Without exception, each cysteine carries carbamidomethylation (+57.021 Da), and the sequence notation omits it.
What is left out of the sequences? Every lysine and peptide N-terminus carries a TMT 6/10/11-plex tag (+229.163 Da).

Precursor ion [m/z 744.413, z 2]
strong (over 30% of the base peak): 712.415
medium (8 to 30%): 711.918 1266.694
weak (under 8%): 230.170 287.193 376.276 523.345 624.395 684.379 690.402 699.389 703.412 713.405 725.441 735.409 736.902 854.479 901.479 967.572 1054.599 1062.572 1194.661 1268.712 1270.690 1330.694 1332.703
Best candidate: GM(+15.99)SIETTFK
Chance of being right: 0.90
Modified residues: oxidation on M2 | Formula: C60[13C]8H112N12[15N]2O20S | Intensity explained: 75% | Cleavages seen: 8 of 8 | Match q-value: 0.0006 | Organism: Chlamydomonas reinhardtii | Measured neutral mass: 1486.811 Da | Specificity: one end was not made by the enzyme
Annotated peaks: 230.170 is tag ion | 287.193 is b(1)+ | 376.276 is y(1)+ | 523.345 is y(2)+ | 624.395 is y(3)+ | 699.389 is b(5)-CH4SO+ | 712.415 is parent-CH4SO++ | 725.441 is y(4)+ | 735.409 is parent-H2O++ | 854.479 is y(5)+ | 901.479 is b(7)-CH4SO+ | 967.572 is y(6)+ | 1054.599 is y(7)+

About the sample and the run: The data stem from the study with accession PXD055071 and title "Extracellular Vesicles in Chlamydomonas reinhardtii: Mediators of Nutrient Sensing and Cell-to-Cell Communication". Sample origin: Chlamydomonas reinhardtii. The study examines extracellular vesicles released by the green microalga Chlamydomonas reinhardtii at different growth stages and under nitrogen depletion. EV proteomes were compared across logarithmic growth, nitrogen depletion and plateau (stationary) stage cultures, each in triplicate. Conditions of this sample: material: extracellular vesicles from culture medium. Protein digestion was performed with trypsin. Fragment spectra were generated by HCD and measured on Orbitrap Fusion.